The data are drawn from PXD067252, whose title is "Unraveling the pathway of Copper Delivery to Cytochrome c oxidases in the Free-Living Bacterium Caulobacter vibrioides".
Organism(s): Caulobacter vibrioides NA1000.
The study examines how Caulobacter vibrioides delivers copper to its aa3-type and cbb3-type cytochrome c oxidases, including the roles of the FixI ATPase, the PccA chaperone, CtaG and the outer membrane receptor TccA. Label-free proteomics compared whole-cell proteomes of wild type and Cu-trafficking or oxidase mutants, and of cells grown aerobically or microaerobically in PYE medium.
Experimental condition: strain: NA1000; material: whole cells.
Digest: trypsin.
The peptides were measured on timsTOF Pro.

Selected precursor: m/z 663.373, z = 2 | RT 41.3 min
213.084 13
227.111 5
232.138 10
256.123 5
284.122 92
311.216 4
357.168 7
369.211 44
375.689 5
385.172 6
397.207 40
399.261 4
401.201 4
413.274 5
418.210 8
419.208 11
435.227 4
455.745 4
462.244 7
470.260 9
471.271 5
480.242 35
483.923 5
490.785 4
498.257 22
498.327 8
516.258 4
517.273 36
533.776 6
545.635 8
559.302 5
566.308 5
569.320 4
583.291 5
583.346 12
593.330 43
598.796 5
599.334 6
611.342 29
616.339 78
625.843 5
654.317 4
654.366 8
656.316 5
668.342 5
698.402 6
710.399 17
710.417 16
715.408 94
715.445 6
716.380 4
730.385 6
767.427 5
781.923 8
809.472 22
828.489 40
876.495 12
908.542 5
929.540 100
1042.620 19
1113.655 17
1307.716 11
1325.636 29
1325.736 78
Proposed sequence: PDAITLVVVADGR - 0.99
Formula: C58H100N16O19
Monoisotopic mass: 1324.7351 Da
Explained intensity: 78%
Measured neutral mass: 1324.731 Da
Cleavage: one end was not made by the enzyme
Assignments:
y9: 929.540
y7: 715.408
b3: 284.122
y6: 616.339
prec: 1325.736
a4: 369.211
b6-H2O: 593.330
y8: 828.489
b4: 397.207
y5: 517.273
b5-H2O: 480.242
b6: 611.342
b8: 809.472
b5: 498.257
y10: 1042.620
y11: 1113.655
b7: 710.417
b2: 213.084
a6: 583.346
y2: 232.138
a5: 470.260
y4: 418.210
prec-H2O++: 654.366
internal TLVV: 413.274
b9: 908.542
internal AITL: 399.261
internal DAIT: 401.201